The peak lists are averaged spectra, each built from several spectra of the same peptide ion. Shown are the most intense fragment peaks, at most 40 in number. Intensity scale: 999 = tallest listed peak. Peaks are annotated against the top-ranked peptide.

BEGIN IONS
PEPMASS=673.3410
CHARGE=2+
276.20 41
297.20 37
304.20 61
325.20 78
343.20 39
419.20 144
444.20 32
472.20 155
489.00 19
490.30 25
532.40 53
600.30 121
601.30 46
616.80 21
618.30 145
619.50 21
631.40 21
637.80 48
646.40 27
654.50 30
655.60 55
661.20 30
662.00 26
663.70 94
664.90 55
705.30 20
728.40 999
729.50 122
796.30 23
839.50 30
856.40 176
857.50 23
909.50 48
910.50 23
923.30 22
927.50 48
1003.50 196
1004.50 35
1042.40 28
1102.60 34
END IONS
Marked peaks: 728.40 is y6, 1003.50 is y8, 856.40 is y7, 472.20 is b4-18, 618.30 is b5, 419.20 is y3, 729.50 is y6 isotope, 600.30 is b5-18, 325.20 is b3-18, 304.20 is y2, 532.40 is y4, 909.50 is b8-18, 927.50 is b8, 343.20 is b3, 1004.50 is y8 isotope, 1102.60 is y9, 839.50 is y7-17, 1042.40 is b9, 490.30 is b4, 857.50 is y7 isotope, 631.40 is y5
Proposed sequence: ENVFQPVIDER
ID confidence: 0.99
PTMs: none
Calculated mass: 1344.6674 Da

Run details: The sample was prepared from Schizosaccharomyces pombe. Fragmentation method: CID. Fragment tolerance: 0.5 m/z.